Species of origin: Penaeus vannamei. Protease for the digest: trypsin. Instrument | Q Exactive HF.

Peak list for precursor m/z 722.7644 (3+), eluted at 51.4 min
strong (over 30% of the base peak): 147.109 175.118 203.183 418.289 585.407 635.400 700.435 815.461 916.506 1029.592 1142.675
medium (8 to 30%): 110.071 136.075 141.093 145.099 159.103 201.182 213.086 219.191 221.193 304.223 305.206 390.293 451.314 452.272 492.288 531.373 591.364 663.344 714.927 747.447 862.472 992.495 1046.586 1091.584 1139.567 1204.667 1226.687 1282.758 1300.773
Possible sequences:
* (+304.21)-IEISASEGLLTLPSK(+304.21) | highly likely, 90%
Modified residues: an iTRAQ 8-plex tag on the N-terminus and an iTRAQ 8-plex tag on K15; Chemical formula: C83[13C]14H168N22[15N]2O30; Calculated mass: 2165.2769 Da; Precursor error: -2.5 ppm; Protein match: Neurobeachin (C7M84_015793, A0A3R7PGZ6); Taxon: Penaeus vannamei; Order not fixed by the main ion series: E2-S4, A5-G8, L10-L12, P13-S14
Matched peaks: 390.29 is a1, 418.29 is b1, 451.31 is y1, 635.40 is y3, 747.45 is b4, 1091.58 is b8, 1204.67 is b9